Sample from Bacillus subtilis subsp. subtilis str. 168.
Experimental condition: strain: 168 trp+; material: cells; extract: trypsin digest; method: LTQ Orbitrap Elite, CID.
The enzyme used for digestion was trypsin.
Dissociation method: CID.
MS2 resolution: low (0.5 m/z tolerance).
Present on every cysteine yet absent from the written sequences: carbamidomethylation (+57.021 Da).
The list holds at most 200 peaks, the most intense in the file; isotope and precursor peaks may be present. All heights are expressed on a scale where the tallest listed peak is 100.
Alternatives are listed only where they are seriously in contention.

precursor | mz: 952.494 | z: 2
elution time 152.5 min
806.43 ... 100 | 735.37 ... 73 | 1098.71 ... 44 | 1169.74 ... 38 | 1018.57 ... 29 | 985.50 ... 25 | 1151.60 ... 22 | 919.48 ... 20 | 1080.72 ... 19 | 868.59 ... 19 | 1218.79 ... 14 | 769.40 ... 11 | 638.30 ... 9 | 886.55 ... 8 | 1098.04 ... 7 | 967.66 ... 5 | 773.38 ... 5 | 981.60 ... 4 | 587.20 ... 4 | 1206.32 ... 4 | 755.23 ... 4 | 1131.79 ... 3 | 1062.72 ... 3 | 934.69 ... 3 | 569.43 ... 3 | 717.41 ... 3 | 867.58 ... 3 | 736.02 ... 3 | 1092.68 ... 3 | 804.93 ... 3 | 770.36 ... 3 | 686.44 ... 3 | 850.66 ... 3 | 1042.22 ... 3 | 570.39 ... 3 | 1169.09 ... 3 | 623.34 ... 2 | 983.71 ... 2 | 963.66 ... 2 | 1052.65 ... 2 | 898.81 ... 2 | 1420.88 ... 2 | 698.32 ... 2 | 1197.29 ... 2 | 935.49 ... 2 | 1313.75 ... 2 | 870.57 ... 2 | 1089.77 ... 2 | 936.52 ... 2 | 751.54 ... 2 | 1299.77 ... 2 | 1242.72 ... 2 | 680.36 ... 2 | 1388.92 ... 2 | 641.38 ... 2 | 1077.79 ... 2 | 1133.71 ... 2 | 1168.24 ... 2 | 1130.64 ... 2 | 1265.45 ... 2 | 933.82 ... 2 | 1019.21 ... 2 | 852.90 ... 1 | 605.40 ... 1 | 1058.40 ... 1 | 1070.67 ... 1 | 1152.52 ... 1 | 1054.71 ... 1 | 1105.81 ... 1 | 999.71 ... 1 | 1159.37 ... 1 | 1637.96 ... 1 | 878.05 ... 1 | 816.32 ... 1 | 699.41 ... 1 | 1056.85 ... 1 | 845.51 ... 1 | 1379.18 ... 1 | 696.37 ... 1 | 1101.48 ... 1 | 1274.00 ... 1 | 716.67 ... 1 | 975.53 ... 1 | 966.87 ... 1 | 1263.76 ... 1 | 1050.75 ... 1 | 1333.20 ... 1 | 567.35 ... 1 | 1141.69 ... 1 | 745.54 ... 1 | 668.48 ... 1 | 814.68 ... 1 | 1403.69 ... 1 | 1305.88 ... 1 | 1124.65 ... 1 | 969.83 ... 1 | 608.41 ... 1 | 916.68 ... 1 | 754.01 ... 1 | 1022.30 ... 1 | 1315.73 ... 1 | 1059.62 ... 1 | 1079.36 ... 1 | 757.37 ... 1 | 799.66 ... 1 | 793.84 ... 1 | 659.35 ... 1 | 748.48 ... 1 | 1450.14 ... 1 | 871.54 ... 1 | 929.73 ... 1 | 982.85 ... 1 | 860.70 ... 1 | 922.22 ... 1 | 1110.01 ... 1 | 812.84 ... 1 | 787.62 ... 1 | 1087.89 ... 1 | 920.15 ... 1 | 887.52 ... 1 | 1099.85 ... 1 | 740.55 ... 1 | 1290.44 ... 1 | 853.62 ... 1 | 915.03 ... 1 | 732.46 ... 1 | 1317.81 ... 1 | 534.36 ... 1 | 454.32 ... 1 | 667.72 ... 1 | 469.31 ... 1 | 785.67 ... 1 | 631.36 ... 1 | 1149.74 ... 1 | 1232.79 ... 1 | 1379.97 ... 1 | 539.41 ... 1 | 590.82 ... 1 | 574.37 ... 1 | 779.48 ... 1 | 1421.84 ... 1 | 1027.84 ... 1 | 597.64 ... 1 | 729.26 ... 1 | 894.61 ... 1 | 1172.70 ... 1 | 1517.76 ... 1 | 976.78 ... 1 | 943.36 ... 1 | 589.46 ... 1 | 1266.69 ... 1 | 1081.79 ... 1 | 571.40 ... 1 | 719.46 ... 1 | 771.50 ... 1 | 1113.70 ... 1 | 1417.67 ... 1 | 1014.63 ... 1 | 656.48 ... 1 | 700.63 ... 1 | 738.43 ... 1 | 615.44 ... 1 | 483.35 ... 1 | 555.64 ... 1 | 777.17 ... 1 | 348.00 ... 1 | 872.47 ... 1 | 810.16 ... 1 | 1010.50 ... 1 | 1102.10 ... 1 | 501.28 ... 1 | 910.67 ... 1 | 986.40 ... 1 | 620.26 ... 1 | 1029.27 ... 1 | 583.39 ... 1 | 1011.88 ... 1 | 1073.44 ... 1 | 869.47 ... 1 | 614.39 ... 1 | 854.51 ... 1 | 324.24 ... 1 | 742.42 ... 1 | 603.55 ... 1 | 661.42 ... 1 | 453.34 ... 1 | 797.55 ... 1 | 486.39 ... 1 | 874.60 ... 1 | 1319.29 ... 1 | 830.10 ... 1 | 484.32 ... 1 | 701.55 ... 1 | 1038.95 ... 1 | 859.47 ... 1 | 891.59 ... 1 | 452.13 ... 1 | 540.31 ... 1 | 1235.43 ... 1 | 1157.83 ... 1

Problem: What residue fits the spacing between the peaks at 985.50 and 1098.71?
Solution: With a residue mass of 113.08, leucine or isoleucine (L/I) matches the gap of 113.21.

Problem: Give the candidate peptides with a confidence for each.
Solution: DGITEAVSIVLAPHFSTF, probability 99%

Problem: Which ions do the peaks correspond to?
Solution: y5 = 638.30, y6 = 735.37, y7 = 806.43, y8 = 919.48, y9 = 1018.57, y10 = 1131.79, y11 = 1218.79, b6 = 587.20, b7 = 686.44, b8 = 773.38, b9 = 886.55, b10 = 985.50, b11 = 1098.71, b12 = 1169.74, y6-H2O = 717.41, b6-H2O = 569.43, b8-H2O = 755.23, b9-H2O = 868.59, b10-H2O = 967.66, b11-H2O = 1080.72, b12-H2O = 1151.60, b9-H2O isotope = 869.47, b9 isotope = 887.52, b10 isotope = 986.40, b11-H2O isotope = 1081.79, b11 isotope = 1099.85, b12-H2O isotope = 1152.52

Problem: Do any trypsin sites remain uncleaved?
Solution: None present.

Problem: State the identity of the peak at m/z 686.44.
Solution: m/z 686.44 corresponds to b7, i.e. the first 7 residues (DGITEAV), charge 1+.

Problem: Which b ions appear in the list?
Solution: b6, b7, b8, b9, b10, b11 and b12.